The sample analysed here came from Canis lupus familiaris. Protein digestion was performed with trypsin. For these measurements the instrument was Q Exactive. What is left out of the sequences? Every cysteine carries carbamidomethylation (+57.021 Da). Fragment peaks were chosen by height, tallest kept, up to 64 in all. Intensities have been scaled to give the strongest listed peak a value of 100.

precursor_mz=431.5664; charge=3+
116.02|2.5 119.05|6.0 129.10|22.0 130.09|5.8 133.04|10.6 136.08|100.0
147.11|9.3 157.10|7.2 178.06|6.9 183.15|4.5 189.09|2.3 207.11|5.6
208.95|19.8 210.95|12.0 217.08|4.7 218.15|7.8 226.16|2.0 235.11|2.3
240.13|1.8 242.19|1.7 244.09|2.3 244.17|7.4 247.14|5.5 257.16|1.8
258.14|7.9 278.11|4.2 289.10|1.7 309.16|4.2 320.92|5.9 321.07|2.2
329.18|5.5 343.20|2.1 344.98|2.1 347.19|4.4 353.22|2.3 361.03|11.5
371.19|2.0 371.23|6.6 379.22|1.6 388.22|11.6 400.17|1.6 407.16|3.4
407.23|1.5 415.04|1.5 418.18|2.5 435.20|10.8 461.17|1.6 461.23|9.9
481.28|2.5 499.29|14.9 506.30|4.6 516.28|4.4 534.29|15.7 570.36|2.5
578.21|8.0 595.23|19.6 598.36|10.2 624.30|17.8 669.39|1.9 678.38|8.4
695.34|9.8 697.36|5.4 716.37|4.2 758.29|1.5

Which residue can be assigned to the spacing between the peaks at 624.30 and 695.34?
The spacing comes out at 71.04. That corresponds to alanine (A), residue mass 71.04.

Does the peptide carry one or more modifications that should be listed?
The answer is no.

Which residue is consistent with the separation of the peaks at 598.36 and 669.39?
The gap amounts to 71.03; the matching residue is alanine (A) at residue mass 71.04.

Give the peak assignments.
y1 +K: 147.11
y2 +A: 218.15
y3 +E: 347.19
y4 +N: 461.23
y5 +Y: 624.30
y6 +A: 695.34
b5: 499.29
b6 +V: 598.36
b7 +A: 669.39
y1-H2O: 129.10
y1-NH3: 130.09
y3-H2O: 329.18
b5-H2O: 481.28
a6: 570.36
internal VG: 157.10
internal AY-CO: 207.11
internal AY: 235.11
internal NE: 244.09
internal YN: 278.11
internal YNE: 407.16
Y immonium: 136.08

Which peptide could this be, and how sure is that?
#1 KVVGDVAYNEAK (high)
Probably co-isolated: KLEYYCCQK/3 at m/z 431.20, with b2 242.19, b3 371.23, y3 435.20, b4 534.29, y4 595.23, b5 697.36